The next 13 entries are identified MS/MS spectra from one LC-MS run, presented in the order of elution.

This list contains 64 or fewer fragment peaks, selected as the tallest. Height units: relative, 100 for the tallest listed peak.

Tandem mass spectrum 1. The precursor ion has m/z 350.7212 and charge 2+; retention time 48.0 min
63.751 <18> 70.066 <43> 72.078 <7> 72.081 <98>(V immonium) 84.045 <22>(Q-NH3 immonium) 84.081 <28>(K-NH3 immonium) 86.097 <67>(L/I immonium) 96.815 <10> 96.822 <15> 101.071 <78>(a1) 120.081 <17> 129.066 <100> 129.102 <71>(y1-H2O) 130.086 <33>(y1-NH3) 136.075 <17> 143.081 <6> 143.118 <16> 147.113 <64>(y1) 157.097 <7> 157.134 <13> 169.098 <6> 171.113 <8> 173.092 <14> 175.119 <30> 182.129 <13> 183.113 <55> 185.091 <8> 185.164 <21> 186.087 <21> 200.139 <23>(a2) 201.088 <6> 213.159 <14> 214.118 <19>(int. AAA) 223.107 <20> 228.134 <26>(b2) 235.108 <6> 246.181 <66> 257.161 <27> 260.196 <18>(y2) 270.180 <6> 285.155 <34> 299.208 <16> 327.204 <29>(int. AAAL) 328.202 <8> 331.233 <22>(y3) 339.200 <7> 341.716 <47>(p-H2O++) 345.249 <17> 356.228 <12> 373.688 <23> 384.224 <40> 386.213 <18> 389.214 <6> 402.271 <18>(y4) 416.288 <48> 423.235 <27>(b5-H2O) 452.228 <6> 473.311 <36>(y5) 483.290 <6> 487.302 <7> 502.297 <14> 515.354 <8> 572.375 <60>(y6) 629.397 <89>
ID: QVAAALK, probability 99%
Calculated mass: 699.4279 Da; Bond coverage: 6 of 6; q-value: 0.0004; Measured neutral mass: 699.428 Da; Order not fixed by the main ion series: none

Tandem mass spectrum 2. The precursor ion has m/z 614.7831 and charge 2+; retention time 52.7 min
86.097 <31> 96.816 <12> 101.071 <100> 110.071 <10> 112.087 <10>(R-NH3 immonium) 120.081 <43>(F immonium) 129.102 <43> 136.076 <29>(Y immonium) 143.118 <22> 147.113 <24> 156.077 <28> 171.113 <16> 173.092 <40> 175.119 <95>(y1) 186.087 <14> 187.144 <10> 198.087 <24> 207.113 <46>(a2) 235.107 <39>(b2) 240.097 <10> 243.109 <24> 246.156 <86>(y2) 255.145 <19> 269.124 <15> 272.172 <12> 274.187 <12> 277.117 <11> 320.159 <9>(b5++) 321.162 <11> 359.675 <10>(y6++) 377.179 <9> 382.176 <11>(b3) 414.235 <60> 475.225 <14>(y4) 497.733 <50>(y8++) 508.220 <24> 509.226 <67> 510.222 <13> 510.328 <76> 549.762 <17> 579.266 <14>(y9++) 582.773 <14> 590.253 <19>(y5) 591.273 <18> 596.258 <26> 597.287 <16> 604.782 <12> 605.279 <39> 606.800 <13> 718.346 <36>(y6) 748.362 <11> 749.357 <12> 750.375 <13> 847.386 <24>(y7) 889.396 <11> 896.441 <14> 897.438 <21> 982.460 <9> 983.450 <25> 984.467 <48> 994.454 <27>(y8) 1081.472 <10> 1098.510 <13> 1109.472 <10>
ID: AYFEKDNDAR, probability 99%
Calculated mass: 1227.5520 Da; Bond coverage: 8 of 9; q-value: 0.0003; Measured neutral mass: 1227.552 Da; Order not fixed by the main ion series: N7-D8

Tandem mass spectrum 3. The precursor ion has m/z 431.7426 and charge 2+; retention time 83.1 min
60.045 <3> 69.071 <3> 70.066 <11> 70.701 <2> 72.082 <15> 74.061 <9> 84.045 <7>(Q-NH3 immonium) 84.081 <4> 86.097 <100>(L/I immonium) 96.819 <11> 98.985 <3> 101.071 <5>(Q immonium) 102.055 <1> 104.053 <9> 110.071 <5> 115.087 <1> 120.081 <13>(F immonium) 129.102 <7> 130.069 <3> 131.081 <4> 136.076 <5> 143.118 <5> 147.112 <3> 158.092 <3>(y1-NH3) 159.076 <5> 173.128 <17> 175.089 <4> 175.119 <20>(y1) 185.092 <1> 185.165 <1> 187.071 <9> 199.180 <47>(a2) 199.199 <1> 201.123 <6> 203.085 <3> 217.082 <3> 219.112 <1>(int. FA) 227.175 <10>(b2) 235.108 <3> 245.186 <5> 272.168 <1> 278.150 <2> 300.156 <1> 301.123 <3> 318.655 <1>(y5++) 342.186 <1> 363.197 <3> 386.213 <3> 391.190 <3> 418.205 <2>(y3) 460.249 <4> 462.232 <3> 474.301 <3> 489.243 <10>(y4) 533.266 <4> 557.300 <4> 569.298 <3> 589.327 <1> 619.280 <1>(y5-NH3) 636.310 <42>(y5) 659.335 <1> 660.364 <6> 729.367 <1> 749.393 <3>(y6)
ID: IIFAQDR, probability 99%
Calculated mass: 861.4709 Da; Bond coverage: 5 of 6; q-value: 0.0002; Measured neutral mass: 861.471 Da; Order not fixed by the main ion series: Q5-D6

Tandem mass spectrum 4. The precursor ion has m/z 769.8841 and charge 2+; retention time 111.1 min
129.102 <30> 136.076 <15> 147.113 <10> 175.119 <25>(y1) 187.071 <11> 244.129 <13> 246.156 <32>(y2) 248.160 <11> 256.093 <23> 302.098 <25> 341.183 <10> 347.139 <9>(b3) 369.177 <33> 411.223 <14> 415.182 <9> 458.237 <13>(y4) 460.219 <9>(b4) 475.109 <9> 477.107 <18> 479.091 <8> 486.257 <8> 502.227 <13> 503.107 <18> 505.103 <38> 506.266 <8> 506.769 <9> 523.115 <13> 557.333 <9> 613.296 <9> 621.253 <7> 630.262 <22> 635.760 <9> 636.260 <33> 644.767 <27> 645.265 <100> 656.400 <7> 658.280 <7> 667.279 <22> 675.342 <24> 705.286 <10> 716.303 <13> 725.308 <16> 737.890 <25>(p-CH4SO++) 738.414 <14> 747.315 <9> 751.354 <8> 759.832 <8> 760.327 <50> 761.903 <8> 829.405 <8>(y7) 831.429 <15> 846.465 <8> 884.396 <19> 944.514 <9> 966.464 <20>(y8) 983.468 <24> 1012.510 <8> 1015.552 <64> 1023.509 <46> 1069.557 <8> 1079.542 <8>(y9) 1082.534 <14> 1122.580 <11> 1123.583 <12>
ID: AM(+15.99)QLIHELEPDAR, probability 90%
Calculated mass: 1537.7559 Da; Bond coverage: 7 of 12; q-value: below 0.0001; Measured neutral mass: 1537.754 Da; Order not fixed by the main ion series: A1-Q3, E7-E9, P10-D11

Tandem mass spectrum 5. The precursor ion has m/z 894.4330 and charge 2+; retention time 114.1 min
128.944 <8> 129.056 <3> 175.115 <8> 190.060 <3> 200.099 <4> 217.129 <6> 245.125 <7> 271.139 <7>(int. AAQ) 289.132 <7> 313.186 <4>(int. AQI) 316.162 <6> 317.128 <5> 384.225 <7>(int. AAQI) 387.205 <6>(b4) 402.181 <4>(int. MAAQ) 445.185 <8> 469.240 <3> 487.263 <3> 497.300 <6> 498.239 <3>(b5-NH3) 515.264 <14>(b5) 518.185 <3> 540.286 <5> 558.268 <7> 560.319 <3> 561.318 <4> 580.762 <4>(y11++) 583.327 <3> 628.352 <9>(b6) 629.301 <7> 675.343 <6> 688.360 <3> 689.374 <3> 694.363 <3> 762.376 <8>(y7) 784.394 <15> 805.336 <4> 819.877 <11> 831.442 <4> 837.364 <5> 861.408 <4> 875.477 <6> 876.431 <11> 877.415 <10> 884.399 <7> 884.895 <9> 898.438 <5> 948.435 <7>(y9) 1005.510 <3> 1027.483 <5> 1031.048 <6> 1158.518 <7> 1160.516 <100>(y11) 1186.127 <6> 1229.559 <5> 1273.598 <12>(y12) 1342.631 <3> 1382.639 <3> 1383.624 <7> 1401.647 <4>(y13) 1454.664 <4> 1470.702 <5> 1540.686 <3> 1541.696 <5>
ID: LMAAQIPDADGTTEAQR, probability 90%
Calculated mass: 1786.8520 Da; Bond coverage: 5 of 16; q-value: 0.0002; Measured neutral mass: 1786.851 Da; Order not fixed by the main ion series: L1-A4, P7-D8, A9-D10, G11-R17

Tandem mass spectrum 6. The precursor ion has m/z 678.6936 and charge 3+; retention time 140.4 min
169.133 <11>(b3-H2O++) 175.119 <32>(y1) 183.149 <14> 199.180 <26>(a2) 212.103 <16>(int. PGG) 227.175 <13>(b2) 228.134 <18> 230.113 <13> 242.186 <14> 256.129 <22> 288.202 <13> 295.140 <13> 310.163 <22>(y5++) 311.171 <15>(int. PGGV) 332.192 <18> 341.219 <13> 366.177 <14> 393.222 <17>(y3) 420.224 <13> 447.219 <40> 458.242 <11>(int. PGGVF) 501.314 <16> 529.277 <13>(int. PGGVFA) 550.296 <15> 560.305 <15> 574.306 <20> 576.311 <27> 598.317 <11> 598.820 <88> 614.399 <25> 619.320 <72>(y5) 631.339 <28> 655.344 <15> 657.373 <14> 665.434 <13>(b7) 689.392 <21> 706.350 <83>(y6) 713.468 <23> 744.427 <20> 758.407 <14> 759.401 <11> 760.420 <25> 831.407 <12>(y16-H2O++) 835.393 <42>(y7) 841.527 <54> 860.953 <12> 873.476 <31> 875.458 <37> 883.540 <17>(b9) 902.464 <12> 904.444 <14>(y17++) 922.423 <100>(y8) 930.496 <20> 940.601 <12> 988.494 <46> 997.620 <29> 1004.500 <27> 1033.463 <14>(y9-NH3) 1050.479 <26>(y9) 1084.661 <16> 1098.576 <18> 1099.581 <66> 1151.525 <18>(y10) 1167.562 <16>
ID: ILKPGGVFATQSESPEAFR, probability 99%
Calculated mass: 2033.0582 Da; Bond coverage: 10 of 18; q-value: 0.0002; Measured neutral mass: 2033.059 Da; Order not fixed by the main ion series: K3-V7, F8-A9, P15-E16, A17-F18

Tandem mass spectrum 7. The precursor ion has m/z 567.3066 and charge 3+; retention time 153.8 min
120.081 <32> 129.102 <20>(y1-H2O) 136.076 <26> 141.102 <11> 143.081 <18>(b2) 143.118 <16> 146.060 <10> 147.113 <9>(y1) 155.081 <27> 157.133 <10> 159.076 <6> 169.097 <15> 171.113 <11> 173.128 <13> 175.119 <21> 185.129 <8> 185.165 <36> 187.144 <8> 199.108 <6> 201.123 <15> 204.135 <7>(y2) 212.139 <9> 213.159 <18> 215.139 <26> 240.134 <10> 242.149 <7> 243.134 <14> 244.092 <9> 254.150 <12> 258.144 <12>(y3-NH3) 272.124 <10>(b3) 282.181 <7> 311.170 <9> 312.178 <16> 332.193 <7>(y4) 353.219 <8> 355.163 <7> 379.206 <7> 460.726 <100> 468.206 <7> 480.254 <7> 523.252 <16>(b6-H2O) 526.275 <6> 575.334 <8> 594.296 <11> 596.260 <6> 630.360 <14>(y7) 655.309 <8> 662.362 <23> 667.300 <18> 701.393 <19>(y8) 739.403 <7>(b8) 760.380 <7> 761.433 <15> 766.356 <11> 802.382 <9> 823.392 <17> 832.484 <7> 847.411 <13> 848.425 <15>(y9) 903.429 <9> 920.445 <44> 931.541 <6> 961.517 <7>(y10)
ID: AAEAPTVVLM(+15.99)AGLQGAGK, probability 99%
Calculated mass: 1698.8975 Da; Bond coverage: 9 of 17; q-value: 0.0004; Measured neutral mass: 1698.898 Da; Order not fixed by the main ion series: A4-V8, G12-Q14, G15-A16

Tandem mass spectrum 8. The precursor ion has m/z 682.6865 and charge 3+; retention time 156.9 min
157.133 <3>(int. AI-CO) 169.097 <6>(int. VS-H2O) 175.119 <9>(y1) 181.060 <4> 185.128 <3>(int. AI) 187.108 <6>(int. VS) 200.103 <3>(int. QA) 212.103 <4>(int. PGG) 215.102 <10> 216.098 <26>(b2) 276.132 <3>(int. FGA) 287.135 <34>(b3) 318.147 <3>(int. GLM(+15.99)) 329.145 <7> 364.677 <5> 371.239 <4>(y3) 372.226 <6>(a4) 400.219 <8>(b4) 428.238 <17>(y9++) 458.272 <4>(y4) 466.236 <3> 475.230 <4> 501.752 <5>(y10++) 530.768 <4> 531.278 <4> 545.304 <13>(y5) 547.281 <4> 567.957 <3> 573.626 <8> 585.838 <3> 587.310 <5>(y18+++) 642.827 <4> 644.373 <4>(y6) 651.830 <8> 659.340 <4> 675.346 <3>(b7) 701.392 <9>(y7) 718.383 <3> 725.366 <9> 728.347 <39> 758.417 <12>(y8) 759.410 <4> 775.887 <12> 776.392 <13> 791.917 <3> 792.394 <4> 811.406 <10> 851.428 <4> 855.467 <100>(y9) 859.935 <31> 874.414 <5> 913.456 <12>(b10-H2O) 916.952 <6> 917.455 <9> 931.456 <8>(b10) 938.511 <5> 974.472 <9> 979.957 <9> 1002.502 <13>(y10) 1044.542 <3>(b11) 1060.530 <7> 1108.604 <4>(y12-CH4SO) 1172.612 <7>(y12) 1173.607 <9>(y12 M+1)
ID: SQAIFGAAQGLM(+15.99)PGGVSSPVR, probability 99%
Calculated mass: 2045.0364 Da; Bond coverage: 15 of 20; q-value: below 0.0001; Measured neutral mass: 2045.038 Da; Order not fixed by the main ion series: S1-Q2, F5-A7, A8-Q9, P19-V20

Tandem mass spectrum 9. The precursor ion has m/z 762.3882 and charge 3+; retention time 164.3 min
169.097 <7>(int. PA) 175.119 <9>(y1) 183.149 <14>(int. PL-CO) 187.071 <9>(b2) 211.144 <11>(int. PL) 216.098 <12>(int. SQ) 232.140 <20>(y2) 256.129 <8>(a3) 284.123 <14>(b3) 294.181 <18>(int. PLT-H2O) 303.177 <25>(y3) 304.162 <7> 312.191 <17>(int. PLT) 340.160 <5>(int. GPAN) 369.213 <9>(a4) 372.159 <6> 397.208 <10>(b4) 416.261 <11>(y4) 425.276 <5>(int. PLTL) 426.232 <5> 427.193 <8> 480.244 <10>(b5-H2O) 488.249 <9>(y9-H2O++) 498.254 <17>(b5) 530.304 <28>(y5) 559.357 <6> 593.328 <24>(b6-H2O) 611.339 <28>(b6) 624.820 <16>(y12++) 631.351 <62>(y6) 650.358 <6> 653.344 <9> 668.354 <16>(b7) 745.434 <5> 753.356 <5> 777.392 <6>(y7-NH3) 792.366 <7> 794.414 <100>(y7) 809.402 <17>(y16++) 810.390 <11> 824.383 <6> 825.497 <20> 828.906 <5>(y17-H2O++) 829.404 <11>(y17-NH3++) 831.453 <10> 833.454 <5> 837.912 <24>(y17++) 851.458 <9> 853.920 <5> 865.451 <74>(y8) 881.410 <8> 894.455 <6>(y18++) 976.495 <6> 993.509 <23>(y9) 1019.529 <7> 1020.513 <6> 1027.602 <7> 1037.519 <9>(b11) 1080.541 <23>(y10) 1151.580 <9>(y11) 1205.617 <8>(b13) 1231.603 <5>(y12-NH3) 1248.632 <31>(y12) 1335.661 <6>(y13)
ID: GEPLTLGPANSPASQAYTNIAGR, probability 99%
Calculated mass: 2284.1448 Da; Bond coverage: 19 of 22; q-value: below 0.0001; Measured neutral mass: 2284.143 Da; Order not fixed by the main ion series: G1-E2, P8-N10

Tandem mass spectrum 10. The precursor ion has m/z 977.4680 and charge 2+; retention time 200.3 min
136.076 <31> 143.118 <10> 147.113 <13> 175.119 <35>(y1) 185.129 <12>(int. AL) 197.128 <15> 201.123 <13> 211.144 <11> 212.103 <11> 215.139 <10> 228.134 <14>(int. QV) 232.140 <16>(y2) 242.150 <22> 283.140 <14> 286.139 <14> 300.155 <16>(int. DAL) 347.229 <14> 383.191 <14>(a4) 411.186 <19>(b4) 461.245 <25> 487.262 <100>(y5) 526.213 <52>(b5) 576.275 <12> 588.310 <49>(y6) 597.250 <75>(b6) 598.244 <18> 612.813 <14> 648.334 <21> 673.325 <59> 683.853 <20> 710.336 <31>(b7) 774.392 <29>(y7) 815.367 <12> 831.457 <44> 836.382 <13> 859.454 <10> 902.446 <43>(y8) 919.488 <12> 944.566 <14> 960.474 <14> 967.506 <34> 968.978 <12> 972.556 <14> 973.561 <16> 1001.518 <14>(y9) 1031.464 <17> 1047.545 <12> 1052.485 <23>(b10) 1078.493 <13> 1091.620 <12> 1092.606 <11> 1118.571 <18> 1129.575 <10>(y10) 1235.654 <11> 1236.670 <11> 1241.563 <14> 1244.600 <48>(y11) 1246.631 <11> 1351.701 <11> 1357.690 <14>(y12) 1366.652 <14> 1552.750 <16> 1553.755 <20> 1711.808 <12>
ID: (-17.03)-QDALDAIDQVQWTPASGR, probability 99%
Calculated mass: 1952.9228 Da; Bond coverage: 12 of 17; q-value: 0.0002; Measured neutral mass: 1952.921 Da; Order not fixed by the main ion series: Q1-L4, P14-S16

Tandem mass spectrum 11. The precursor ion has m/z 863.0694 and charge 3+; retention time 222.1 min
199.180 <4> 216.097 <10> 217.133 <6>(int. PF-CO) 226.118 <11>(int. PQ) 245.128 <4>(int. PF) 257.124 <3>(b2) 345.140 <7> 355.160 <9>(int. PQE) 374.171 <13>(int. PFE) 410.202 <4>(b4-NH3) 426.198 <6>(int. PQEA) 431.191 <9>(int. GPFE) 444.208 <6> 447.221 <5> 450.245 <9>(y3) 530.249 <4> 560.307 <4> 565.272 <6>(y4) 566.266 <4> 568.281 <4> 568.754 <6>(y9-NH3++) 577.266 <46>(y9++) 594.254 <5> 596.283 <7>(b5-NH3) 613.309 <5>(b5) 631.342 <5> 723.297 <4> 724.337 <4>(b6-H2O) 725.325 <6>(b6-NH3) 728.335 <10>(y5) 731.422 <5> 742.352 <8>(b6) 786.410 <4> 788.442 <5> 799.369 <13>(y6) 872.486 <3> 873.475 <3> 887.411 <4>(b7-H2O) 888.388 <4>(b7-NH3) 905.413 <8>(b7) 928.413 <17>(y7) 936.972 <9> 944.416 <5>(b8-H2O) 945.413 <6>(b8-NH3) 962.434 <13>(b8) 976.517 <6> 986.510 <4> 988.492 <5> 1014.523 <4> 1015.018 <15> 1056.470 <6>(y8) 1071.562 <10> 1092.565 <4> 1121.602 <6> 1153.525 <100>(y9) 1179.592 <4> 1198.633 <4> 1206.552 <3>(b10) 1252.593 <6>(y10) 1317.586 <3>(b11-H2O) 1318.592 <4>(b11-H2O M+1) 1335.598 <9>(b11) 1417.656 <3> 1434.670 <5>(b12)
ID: QQLGWEYGPFEVPQEAYDQFR, probability 99%
Calculated mass: 2586.1816 Da; Bond coverage: 14 of 20; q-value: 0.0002; Measured neutral mass: 2586.186 Da; Order not fixed by the main ion series: L3-W5, P9-F10, Q19-R21

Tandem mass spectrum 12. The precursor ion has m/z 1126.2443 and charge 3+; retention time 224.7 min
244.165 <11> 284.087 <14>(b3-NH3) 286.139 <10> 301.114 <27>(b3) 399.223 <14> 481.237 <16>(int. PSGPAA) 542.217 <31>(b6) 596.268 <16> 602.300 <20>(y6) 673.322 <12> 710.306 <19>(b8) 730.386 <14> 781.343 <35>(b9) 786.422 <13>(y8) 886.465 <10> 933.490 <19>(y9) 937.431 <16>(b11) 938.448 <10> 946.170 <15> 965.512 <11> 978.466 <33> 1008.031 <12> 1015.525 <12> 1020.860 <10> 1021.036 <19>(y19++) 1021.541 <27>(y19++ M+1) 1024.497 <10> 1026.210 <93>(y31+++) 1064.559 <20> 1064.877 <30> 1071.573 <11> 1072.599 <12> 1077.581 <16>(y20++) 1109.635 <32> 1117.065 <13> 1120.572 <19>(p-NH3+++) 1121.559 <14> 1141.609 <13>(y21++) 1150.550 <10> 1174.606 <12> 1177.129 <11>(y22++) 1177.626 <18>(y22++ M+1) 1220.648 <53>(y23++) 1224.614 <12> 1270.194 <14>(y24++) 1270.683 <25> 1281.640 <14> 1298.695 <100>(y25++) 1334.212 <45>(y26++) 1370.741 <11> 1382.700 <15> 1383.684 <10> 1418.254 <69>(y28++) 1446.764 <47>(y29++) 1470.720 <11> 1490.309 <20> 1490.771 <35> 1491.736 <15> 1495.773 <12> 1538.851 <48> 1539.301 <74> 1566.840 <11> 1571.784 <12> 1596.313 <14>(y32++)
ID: GQDPSGPAAGVSAQLGARPLGWEQLFALGQANGR, probability 90%
Calculated mass: 3375.7072 Da; Bond coverage: 15 of 33; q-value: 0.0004; Measured neutral mass: 3375.711 Da; Order not fixed by the main ion series: G1-Q2, P4-S5, P7-A8, G16-L25, A27-L28, G29-R34

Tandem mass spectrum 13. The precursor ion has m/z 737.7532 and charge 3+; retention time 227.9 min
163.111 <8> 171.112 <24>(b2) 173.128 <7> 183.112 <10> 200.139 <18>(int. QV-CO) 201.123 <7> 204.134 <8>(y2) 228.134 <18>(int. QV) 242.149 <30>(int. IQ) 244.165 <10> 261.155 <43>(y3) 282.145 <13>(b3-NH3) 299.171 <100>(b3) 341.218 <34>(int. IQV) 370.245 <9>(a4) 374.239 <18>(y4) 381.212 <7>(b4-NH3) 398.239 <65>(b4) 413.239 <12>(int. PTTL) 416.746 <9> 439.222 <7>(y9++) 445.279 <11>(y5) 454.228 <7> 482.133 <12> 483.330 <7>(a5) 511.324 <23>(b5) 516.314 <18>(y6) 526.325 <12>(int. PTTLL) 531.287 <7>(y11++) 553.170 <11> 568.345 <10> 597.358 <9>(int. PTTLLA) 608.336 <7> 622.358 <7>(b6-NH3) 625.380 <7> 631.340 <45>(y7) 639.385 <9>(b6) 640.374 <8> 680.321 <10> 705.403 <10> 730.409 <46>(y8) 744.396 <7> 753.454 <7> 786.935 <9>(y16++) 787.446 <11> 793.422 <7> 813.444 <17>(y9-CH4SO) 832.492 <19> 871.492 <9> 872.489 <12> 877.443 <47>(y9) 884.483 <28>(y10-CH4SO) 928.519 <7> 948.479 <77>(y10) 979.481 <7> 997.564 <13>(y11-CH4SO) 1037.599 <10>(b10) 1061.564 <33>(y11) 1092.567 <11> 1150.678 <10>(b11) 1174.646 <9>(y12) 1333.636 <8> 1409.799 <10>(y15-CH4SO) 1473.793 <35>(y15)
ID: GIQVIQVPTTLLAM(+15.99)VDAAIGGK, probability 99%
Calculated mass: 2210.2344 Da; Bond coverage: 17 of 21; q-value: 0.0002; Measured neutral mass: 2210.238 Da; Order not fixed by the main ion series: G1-I2, P8-T10, G21-K22

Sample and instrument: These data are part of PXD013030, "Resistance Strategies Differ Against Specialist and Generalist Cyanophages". Digestion of the proteins employed trypsin. Fragmentation: HCD; instrument: Q Exactive.